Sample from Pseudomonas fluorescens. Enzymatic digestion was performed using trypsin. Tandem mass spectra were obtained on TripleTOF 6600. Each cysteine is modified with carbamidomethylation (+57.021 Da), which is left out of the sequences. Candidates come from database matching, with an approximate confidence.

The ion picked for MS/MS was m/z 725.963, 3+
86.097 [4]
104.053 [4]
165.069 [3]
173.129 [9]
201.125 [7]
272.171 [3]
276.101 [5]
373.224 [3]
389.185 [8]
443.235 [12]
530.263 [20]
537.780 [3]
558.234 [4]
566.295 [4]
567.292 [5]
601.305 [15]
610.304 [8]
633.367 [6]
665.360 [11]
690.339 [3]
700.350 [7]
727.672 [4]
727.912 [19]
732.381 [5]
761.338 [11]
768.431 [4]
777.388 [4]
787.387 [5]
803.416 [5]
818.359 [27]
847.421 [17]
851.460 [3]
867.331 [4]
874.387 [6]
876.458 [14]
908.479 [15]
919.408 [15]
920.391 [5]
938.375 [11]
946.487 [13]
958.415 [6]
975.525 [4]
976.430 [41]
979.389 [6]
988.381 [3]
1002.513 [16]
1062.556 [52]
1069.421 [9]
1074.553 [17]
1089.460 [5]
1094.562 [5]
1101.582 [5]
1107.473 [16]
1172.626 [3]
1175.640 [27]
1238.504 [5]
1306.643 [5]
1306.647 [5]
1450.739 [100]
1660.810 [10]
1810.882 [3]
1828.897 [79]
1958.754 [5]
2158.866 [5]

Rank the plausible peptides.
TVMSEMGMAMMGTGCASGPNR - 99%

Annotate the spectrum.
443.24 [y4]; 530.26 [y5]; 601.31 [y6]; 761.34 [y7]; 818.36 [y8]; 919.41 [y9]; 976.43 [y10]; 1107.47 [y11]; 1238.50 [y12]; 988.38 [y19^2]; 201.13 [b2]; 867.33 [b8]; 938.38 [b9]; 1069.42 [b10]; 958.42 [y10-H2O]; 1089.46 [y11-H2O]; 1958.75 [y19-NH3]; 979.39 [y19-H2O^2]; 173.13 [a2]; 104.05 [imm M]
Probably co-isolated: DDVKELFVQPASGDAGTAVGAAAYVSHAR/4 at m/z 726.36, with 700.35 [b6]; 732.38 [y6]; 803.42 [y7]; 847.42 [b7]; 946.49 [b8]; 1002.51 [y10]; 1074.55 [b9]; 1101.58 [y11]; 1172.63 [y12]; 1660.81 [y18]; 1828.90 [y20]